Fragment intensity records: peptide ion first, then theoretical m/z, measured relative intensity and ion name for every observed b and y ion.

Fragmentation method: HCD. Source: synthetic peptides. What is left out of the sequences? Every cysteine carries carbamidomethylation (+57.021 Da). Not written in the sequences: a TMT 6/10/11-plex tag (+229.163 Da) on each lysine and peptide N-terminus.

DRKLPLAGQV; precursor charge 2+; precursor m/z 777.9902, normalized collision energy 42
• 118.086 — 6 <y1>
• 345.197 — 43 <b1>
• 501.298 — 64 <b2>
• 534.850 — 53 <b5 2+>
• 584.340 — 36 <y6>
• 591.392 — 100 <b6 2+>
• 605.895 — 66 <y9 2+>
• 626.911 — 51 <b7 2+>
• 655.421 — 89 <b8 2+>
• 697.424 — 25 <y7>
• 719.451 — 44 <b9 2+>
• 1054.682 — 24 <y8>
• 1210.783 — 24 <y9>
• 1309.836 — 15 <b8>

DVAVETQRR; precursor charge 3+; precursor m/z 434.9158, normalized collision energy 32
• 175.119 — 39 <y1>
• 280.667 — 32 <y4 2+>
• 345.197 — 19 <b1>
• 394.722 — 3 <y6 2+>
• 430.241 — 10 <y7 2+>
• 444.266 — 35 <b2>
• 479.775 — 39 <y8 2+>
• 515.303 — 100 <b3>
• 560.326 — 6 <y4>
• 564.814 — 16 <b8 2+>
• 614.371 — 39 <b4>
• 689.369 — 6 <y5>
• 743.414 — 26 <b5>
• 844.461 — 3 <b6>

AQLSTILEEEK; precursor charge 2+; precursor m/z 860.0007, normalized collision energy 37
• 301.207 — 63 <b1>
• 376.276 — 61 <y1>
• 429.266 — 100 <b2>
• 505.318 — 38 <y2>
• 542.350 — 46 <b3>
• 629.382 — 38 <b4>
• 634.361 — 39 <y3>
• 730.430 — 57 <b5>
• 763.404 — 34 <y4>
• 843.514 — 43 <b6>
• 876.488 — 46 <y5>
• 956.598 — 28 <b7>
• 989.572 — 17 <y6>
• 1085.640 — 24 <b8>
• 1090.619 — 16 <y7>
• 1177.651 — 29 <y8>
• 1214.683 — 15 <b9>
• 1290.735 — 16 <y9>
• 1343.726 — 10 <b10>
• 1418.794 — 9 <y10>

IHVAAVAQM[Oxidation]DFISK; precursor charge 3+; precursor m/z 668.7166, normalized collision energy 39
• 240.660 — 8 <b2 2+>
• 290.194 — 28 <b3 2+>
• 325.713 — 66 <b4 2+>
• 343.254 — 14 <b1>
• 361.232 — 100 <b5 2+>
• 362.234 — 4 <y4 2+>
• 376.276 — 27 <y1>
• 410.766 — 25 <b6 2+>
• 446.284 — 14 <b7 2+>
• 463.308 — 98 <y2>
• 480.313 — 45 <b2>
• 510.314 — 7 <b8 2+>
• 576.392 — 44 <y3>
• 579.382 — 20 <b3>
• 583.831 — 1 <b9 2+>
• 641.345 — 5 <b10 2+>
• 642.347 — 1 <y9 2+>
• 650.419 — 27 <b4>
• 721.456 — 41 <b5>
• 723.460 — 21 <y4>
• 820.524 — 22 <b6>
• 838.487 — 15 <y5>
• 891.561 — 12 <b7>
• 985.523 — 1 <y6>
• 1019.620 — 3 <b8>

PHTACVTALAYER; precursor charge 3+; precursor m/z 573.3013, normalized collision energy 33
• 175.119 — 13 <y1>
• 232.645 — 9 <b2 2+>
• 283.168 — 30 <b3 2+>
• 304.162 — 4 <y2>
• 318.687 — 28 <b4 2+>
• 326.177 — 2 <y5 2+>
• 398.702 — 100 <b5 2+>
• 412.219 — 1 <y7 2+>
• 448.237 — 21 <b6 2+>
• 464.282 — 18 <b2>
• 467.225 — 20 <y3>
• 498.760 — 19 <b7 2+>
• 534.279 — 18 <b8 2+>
• 538.262 — 54 <y4>
• 565.330 — 10 <b3>
• 590.821 — 3 <b9 2+>
• 636.367 — 29 <b4>
• 651.346 — 50 <y5>
• 722.383 — 53 <y6>
• 796.397 — 18 <b5>
• 823.431 — 79 <y7>
• 895.466 — 7 <b6>
• 922.499 — 17 <y8>
• 996.513 — 1 <b7>
• 1067.551 — 2 <b8>
• 1082.530 — 13 <y9>
• 1153.567 — 3 <y10>

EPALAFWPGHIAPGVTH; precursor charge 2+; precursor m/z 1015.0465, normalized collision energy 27
• 156.077 — 9 <y1>
• 257.124 — 15 <y2>
• 356.193 — 2 <y3>
• 359.213 — 40 <b1>
• 413.214 — 3 <y4>
• 456.266 — 1 <b2>
• 510.267 — 100 <y5>
• 527.303 — 4 <b3>
• 581.304 — 38 <y6>
• 640.387 — 11 <b4>
• 668.356 — 18 <b10 2+>
• 694.388 — 7 <y7>
• 711.424 — 13 <b5>
• 724.898 — 16 <b11 2+>
• 760.417 — 42 <b12 2+>
• 831.447 — 4 <y8>
• 835.944 — 6 <y16 2+>
• 837.454 — 6 <b14 2+>
• 858.492 — 22 <b6>
• 886.988 — 27 <b15 2+>
• 888.469 — 2 <y9>
• 937.512 — 20 <b16 2+>
• 985.521 — 24 <y10>
• 1044.572 — 34 <b7>
• 1171.601 — 5 <y11>
• 1198.646 — 4 <b9>
• 1318.669 — 3 <y12>
• 1335.705 — 10 <b10>
• 1389.706 — 3 <y13>
• 1448.789 — 14 <b11>
• 1519.826 — 25 <b12>
• 1670.880 — 6 <y16>

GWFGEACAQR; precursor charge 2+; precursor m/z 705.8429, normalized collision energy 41
• 175.119 — 100 <y1>
• 287.192 — 65 <b1>
• 303.178 — 8 <y2>
• 374.215 — 10 <y3>
• 473.271 — 41 <b2>
• 534.245 — 11 <y4>
• 605.282 — 36 <y5>
• 620.339 — 30 <b3>
• 677.361 — 43 <b4>
• 791.346 — 17 <y7>
• 806.403 — 76 <b5>
• 877.441 — 35 <b6>
• 938.415 — 17 <y8>
• 1037.471 — 13 <b7>
• 1124.494 — 7 <y9>